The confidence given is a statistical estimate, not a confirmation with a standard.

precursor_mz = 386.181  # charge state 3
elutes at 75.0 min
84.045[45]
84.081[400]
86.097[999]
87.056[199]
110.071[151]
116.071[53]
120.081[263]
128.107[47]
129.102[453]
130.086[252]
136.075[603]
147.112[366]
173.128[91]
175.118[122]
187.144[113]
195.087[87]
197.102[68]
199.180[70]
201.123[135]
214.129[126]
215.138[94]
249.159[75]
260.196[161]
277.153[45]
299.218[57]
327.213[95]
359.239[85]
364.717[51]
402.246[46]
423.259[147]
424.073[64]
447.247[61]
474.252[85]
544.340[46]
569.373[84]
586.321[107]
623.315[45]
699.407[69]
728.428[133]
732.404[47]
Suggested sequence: NC(+45.99)GHIYYIK
Estimated confidence: 0.99
Mods: methylthio (MMTS) blocking on C2
Source protein: Multifunctional methyltransferase subunit TRM112 (TRM112, P53738)
Location: 114-122
Taxon: Saccharomyces cerevisiae
Annotated peaks: 86.097 = immonium L/I; 136.075 = immonium Y; 129.102 = y1-H2O; 84.081 = immonium K-NH3; 147.112 = y1; 130.086 = y1-NH3; 87.056 = a1; 260.196 = y2; 110.071 = immonium H; 423.259 = y3; 586.321 = y4; 195.087 = int. GH; 249.159 = int. IY-CO; 699.407 = y5; 447.247 = y7++; 277.153 = int. IY

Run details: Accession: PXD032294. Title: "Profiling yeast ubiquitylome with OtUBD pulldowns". The origin of the sample is Saccharomyces cerevisiae. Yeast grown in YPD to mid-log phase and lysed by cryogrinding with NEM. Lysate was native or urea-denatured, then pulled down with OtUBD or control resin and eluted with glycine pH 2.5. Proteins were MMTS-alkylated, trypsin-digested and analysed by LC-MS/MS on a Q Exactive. Sample conditions: material: whole cell lysate, affinity pulldown eluate; medium: YPD; time: mid-exponential phase. Proteins were digested with trypsin. Instrument = Q Exactive.